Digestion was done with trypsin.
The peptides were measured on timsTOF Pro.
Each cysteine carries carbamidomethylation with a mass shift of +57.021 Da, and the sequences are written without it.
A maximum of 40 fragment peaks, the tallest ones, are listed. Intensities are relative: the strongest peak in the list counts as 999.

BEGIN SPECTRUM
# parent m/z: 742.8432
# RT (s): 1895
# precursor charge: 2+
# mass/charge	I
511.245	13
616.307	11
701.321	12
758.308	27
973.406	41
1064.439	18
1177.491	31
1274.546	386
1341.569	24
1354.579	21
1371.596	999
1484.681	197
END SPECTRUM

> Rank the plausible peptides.
IPPGFSQSCSNYK 99%

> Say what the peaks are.
y4 511.245, y6 758.308, y8 973.406, y10 1177.491, y11 1274.546, y12-NH3 1354.579, y12 1371.596, precursor 1484.681

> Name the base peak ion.
m/z: 1371.596 | Ion: y12 | Description: the last 12 residues (PPGFSQSCSNYK), charge 1+

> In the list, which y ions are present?
y4, y6, y8, y10, y11 and y12.

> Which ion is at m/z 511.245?
It is y4 at m/z 511.245: the last 4 residues (SNYK), charge 1+.